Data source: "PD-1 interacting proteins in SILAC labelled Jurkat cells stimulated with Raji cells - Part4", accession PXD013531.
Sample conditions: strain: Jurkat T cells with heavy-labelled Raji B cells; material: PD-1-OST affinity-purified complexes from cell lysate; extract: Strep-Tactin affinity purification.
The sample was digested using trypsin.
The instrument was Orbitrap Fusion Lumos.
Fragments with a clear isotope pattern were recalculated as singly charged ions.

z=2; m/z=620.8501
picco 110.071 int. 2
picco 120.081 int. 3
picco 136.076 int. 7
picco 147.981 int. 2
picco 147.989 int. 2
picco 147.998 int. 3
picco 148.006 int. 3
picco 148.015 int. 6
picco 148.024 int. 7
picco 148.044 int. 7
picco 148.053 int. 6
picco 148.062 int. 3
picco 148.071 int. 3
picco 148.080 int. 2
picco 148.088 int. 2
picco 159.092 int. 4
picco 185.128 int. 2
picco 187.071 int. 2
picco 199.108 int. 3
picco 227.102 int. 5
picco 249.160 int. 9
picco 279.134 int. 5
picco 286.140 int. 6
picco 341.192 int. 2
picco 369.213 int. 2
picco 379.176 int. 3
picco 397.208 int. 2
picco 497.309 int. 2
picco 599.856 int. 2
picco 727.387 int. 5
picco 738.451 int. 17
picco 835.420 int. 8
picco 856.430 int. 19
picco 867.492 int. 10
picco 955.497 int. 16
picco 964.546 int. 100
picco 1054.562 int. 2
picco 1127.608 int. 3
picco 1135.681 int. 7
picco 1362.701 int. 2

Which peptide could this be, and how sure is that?
LYPEGLAQLAR(+10.01)
Conf.: near certain, 99%

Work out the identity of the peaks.
- 136.076: imm. Y
- 185.128: y1
- 187.071: internal-EG
- 199.108: internal-PE-CO
- 227.102: internal-PE
- 249.160: a2
- 397.208: internal-PEGL
- 497.309: y4
- 738.451: y7
- 867.492: y8
- 964.546: y9
- 1127.608: y10

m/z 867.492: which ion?
The peak at m/z 867.492 belongs to y8, i.e. the last 8 residues (EGLAQLAR), charge 1+.

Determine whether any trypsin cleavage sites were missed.
Missed cleavages: none.